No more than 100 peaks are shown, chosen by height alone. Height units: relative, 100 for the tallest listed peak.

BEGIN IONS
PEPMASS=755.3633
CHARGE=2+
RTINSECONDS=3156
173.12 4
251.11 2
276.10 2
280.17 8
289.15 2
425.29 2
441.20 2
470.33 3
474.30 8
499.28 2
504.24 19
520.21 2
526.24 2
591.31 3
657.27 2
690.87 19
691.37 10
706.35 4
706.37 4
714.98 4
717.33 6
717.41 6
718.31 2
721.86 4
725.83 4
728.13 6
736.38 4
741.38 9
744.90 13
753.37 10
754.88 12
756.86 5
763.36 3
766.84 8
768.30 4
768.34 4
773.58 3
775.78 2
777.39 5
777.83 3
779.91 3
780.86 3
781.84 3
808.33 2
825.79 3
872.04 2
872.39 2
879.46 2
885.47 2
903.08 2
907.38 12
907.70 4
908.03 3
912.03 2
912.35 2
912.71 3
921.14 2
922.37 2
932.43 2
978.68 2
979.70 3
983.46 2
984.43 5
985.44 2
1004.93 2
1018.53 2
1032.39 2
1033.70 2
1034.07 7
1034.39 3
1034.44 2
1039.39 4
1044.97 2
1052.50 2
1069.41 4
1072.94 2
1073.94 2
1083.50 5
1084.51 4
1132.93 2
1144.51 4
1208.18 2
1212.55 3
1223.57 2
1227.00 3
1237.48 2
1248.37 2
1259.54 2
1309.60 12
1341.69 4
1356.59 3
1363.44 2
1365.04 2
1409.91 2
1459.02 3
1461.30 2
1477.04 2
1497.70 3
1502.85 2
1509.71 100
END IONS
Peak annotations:
280.17 → b3-H2O
591.31 → y5
706.35 → y6
984.43 → y8
985.44 → y8 13C
1083.50 → y9
1084.51 → y9 13C
1212.55 → y10
1309.60 → y11
1509.71 → prec
Match: SIPEVDYDSIDTR [probable]
Molecular formula: C64H100N16O26
Monoisotopic mass: 1508.6995 Da
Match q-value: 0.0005
Organism: Cuniculiplasma divulgatum
Neutral mass: 1508.712 Da

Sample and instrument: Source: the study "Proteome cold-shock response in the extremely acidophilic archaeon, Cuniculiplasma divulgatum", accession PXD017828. Species of origin: Cuniculiplasma divulgatum. The sample: strain: S5 (JCM 30642T); material: cells; medium: modified DSMZ medium 88. Enzymatic digestion was performed using trypsin.